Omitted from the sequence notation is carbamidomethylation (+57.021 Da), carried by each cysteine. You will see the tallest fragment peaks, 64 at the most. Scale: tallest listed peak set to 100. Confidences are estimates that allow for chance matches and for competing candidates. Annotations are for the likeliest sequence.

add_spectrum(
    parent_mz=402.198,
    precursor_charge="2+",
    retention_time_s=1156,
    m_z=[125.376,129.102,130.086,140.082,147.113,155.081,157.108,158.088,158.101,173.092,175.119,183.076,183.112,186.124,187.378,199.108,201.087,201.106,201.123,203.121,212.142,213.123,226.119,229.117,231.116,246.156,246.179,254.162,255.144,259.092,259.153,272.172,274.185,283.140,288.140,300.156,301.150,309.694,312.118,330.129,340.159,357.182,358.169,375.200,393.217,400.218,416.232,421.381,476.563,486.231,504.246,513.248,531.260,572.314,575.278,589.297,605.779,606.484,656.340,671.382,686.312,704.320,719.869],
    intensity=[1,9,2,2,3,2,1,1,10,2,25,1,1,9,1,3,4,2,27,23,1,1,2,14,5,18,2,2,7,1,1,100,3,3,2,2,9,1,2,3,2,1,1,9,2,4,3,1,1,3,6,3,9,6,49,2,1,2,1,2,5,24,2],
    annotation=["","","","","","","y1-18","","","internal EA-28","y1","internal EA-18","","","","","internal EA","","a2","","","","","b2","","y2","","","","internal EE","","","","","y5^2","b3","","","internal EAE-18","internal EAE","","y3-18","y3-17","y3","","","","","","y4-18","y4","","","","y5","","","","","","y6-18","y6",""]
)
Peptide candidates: {"VEAEEAR": 0.99}
Molecular formula: C32H54N10O14 | Explained intensity: 45% | Backbone bonds with an ion: 6 of 6 | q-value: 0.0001 | Order not shown by the fragments: none

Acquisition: The proteins had been digested by trypsin. Instrument: Q Exactive, HCD.